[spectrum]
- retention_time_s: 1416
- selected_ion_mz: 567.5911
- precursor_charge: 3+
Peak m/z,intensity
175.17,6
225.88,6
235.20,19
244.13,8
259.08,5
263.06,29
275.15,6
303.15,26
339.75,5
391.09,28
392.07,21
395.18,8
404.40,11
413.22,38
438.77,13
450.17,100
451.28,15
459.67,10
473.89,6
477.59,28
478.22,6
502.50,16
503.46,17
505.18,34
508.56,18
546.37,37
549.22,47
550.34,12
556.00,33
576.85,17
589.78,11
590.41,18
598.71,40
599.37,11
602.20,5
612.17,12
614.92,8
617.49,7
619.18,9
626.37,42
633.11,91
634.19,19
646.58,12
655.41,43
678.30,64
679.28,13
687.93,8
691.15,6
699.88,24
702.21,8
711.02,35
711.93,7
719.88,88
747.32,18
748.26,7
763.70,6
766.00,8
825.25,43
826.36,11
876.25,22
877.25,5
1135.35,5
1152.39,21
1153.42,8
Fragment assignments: 175.17 -> y1; 303.15 -> y2; 450.17 -> y3; 549.22 -> y4; 275.15 -> y4^2; 678.30 -> y5; 339.75 -> y5^2; 825.25 -> y6; 413.22 -> y6^2; 477.59 -> y7^2; 598.71 -> y9^2; 655.41 -> y10^2; 719.88 -> y11^2; 263.06 -> b2; 505.18 -> b4; 633.11 -> b5; 747.32 -> b6; 876.25 -> b7; 438.77 -> b7^2; 1152.39 -> b9; 576.85 -> b9^2; 626.37 -> b10^2; 699.88 -> b11^2; 763.70 -> b12^2; 589.78 -> y9-H2O^2; 1135.35 -> b9-NH3; 451.28 -> y3 M+1; 550.34 -> y4 M+1; 634.19 -> b5 M+1; 679.28 -> y5 M+1; 748.26 -> b6 M+1; 826.36 -> y6 M+1; 877.25 -> b7 M+1; 1153.42 -> b9 M+1
First choice: YVELQNEM(ox)EVM(ox)QR, confident
Mods: oxidation on M8 and oxidation on M11; Formula: C70H113N19O26S2; Monoisotopic mass: 1699.7546 Da; Mass error: -1.8 ppm; Explained intensity: 70%; Cleavages seen: 11 of 12; Neutral mass: 1699.751 Da

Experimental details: The origin of the sample is Arabidopsis thaliana. Proteolytic enzyme: trypsin. MS/MS on LTQ Orbitrap, fragmentation by CID. Fragments were measured at unit resolution, so match them within 0.5 m/z.